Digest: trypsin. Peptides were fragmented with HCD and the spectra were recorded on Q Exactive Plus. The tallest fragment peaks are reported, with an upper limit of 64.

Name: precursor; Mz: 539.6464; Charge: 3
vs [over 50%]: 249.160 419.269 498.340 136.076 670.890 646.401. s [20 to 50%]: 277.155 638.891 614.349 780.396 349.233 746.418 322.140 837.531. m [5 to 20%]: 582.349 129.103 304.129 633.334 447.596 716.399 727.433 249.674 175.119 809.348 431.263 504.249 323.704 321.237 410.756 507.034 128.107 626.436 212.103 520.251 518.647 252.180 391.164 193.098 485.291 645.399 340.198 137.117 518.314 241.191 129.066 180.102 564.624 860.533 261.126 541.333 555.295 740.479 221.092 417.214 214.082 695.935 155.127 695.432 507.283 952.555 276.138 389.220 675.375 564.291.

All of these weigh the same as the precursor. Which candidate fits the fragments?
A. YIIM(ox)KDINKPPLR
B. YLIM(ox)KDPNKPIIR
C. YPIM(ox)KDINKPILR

B, peptide YLIM(ox)KDPNKPIIR. Matched b and y ions by option: 9 for A, 13 for B and 7 for C.

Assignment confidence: 0.99
Ion assignments: 175.119 is y1 +R, 498.340 is y4 +PII, 249.674 is y4++, 626.436 is y5 +K, 740.479 is y6 +N, 837.531 is y7 +P, 419.269 is y7++, 952.555 is y8 +D, 614.349 is y10++ +M(ox)K, 670.890 is y11++ +I, 447.596 is y11+++, 727.433 is y12++ +L, 485.291 is y12+++, 277.155 is b2 +YL, 780.396 is b6, 410.756 is y7-NH3++, 582.349 is y10-CH4SO++, 638.891 is y11-CH4SO++, 695.432 is y12-CH4SO++, 716.399 is b6-CH4SO, 249.160 is a2, 518.314 is precursor-CH4SO+++, 212.103 is internal-PN, 261.126 is internal-IM(ox), 276.138 is internal-M(ox)K, 340.198 is internal-PNK, 389.220 is internal-IM(ox)K, 391.164 is internal-M(ox)KD, 504.249 is internal-IM(ox)KD, 136.076 is imm. Y, 518.647 is precursor-CH4SO+++ iso1, 695.935 is y12-CH4SO++ iso1